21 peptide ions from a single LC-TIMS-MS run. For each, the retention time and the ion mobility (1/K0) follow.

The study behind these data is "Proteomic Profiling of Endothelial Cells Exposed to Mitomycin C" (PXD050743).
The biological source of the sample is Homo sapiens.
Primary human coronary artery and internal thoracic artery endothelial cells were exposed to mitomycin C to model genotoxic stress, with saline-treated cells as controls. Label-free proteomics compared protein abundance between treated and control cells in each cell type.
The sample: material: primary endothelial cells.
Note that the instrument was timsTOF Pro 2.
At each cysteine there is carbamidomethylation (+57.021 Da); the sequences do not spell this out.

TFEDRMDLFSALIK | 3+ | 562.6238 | 56.2 min | 0.825
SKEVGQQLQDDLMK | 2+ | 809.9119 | 23.1 min | 1.058
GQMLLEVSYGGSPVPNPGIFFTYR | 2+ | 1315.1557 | 61.2 min | 1.353
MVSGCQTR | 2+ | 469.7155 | 5.9 min | 0.814
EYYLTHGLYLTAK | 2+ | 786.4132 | 35.0 min | 1.068
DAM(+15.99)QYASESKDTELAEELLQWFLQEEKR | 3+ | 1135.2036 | 62.1 min | 1.276
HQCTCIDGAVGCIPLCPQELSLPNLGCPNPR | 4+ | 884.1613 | 55.1 min | 1.101
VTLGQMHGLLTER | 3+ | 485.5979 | 32.8 min | 0.772
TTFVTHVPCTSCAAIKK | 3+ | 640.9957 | 19.0 min | 0.916
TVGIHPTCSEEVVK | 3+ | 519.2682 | 15.7 min | 0.819
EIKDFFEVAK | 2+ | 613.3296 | 34.1 min | 0.970
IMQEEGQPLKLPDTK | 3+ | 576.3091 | 25.6 min | 0.902
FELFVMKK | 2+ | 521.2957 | 35.6 min | 0.873
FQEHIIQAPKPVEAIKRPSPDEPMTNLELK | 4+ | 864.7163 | 35.3 min | 1.089
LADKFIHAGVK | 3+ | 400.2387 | 15.3 min | 0.730
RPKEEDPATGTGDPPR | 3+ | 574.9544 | 6.8 min | 0.876
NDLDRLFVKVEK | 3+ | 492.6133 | 31.1 min | 0.781
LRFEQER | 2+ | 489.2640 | 9.5 min | 0.853
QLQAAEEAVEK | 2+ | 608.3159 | 13.0 min | 0.901
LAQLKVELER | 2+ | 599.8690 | 24.4 min | 0.958
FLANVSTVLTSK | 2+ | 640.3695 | 39.6 min | 0.957